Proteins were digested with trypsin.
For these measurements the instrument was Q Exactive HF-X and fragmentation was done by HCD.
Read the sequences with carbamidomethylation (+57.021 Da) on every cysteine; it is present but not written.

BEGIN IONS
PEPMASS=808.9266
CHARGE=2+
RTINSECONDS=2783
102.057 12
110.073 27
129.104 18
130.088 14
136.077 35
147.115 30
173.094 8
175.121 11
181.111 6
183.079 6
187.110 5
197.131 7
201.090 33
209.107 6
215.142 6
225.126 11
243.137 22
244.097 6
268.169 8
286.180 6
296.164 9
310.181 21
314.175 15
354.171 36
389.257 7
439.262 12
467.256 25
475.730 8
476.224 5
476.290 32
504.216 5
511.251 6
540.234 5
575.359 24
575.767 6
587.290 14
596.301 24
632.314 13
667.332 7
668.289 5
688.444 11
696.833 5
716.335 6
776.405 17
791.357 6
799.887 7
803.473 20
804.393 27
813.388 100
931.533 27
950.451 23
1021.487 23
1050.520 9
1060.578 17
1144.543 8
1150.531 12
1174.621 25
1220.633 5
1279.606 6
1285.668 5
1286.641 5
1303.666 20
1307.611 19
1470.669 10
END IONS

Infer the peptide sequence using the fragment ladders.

The precursor sits at m/z 808.9266 with charge 2+, so the neutral mass is 1615.839 Da.

Reading the y ions from the C-terminus, with water plus a proton (19.018) as the start:
y1 175.121: +156.103 = R
y3 389.257: +214.136 = a gap that may be L/I + T (this step gives no order)
y4 476.290: +87.033 = S
y5 575.359: +99.069 = V
y6 688.444: +113.085 = L/I
y7 803.473: +115.029 = D
y8 931.533: +128.060 = Q
y9 1060.578: +129.045 = E
y10 1174.621: +114.043 = N
y11 1303.666: +129.045 = E
Step from the final y ion to the whole peptide (MH+): 313.18 = a gap, not read here

We read the b series from the N-terminus, starting from a proton (1.007):
b2 201.090: +200.083 = a gap that may be A + E (this step gives no order)
b3 314.175: +113.085 = L/I

That gives {200.083}LENEQDLVS{214.136}R; these steps do not settle the rest. L stands for leucine or isoleucine, which have the same mass.

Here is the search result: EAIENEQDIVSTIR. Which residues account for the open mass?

EA weighs 200.080, for the gap of 200.083.
TI weighs 214.132, for the gap of 214.136.
Total: 1615.805 Da calculated, 1615.839 Da from the precursor.

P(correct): 0.90
Labelled peaks:
175.12	y1 +R
389.26	y3 +TI
476.29	y4 +S
575.36	y5 +V
688.44	y6 +I
803.47	y7 +D
931.53	y8 +Q
1060.58	y9 +E
1174.62	y10 +N
1303.67	y11 +E
201.09	b2 +EA
314.18	b3 +I
1286.64	y11-NH3
183.08	b2-H2O
296.16	b3-H2O
540.23	b5-NH3
102.06	a1
173.09	a2
286.18	a3